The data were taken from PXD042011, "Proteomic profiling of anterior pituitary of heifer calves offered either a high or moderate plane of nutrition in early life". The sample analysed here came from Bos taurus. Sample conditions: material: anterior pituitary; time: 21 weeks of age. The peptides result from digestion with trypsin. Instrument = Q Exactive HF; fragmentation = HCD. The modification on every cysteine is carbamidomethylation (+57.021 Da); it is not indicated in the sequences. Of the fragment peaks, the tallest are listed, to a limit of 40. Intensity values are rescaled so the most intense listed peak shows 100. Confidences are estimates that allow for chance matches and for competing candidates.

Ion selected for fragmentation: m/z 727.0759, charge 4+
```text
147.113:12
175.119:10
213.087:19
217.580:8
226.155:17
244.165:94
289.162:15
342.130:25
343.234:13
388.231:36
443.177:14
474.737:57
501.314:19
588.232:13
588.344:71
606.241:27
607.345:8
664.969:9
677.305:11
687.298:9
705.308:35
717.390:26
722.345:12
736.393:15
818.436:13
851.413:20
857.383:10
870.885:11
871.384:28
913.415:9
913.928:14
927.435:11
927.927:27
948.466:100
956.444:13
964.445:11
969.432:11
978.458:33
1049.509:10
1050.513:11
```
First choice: LFDYCDVPQCESSFDCGKPKVEPK 0.60; else something else 0.40
Measured neutral mass: 2904.274 Da
Fragment assignments:
  147.113 y1
  226.155 y2-H2O
  244.165 y2
  664.969 y17+++